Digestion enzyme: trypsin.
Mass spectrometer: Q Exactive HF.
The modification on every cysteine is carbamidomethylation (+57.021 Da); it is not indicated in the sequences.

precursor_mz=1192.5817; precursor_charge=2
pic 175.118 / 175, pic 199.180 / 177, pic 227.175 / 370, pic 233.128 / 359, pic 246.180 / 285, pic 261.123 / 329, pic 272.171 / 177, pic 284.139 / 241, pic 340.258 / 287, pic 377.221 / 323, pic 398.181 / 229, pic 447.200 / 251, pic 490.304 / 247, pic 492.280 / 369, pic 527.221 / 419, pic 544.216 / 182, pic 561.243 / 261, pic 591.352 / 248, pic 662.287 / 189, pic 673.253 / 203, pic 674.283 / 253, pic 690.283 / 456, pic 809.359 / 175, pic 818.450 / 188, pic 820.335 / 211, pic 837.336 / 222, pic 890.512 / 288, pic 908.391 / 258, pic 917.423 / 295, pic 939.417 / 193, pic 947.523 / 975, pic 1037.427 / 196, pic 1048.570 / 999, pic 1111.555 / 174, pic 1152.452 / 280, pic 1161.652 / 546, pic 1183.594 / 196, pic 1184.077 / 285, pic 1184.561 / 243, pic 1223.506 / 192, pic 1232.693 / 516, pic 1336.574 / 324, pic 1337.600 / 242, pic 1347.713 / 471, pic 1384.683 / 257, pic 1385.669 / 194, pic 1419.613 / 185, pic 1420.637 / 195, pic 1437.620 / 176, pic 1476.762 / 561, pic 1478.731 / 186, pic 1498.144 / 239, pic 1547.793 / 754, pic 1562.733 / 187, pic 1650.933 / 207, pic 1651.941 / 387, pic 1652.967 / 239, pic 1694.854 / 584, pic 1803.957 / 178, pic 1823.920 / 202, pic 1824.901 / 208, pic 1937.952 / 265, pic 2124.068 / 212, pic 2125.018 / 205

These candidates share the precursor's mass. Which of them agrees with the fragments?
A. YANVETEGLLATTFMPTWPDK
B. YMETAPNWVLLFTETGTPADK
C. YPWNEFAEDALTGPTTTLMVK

C - YPWNEFAEDALTGPTTTLMVK.

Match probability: 0.99
Peak identities: 233.128 a2, 246.180 y2, 261.123 b2, 284.139 int(PW), 377.221 y3, 398.181 int(PWN), 447.200 b3, 490.304 y4, 527.221 int(PWNE), 544.216 b4-17, 561.243 b4, 591.352 y5, 662.287 a5, 673.253 b5-17, 690.283 b5, 820.335 b6-17, 890.512 y8, 908.391 b7, 947.523 y9, 1037.427 b8, 1048.570 y10, 1152.452 b9, 1161.652 y11, 1184.077 prec-17^2, 1223.506 b10, 1232.693 y12, 1336.574 b11, 1347.713 y13, 1419.613 b12-18, 1437.620 b12, 1476.762 y14, 1547.793 y15, 1694.854 y16, 1823.920 y17, 1937.952 y18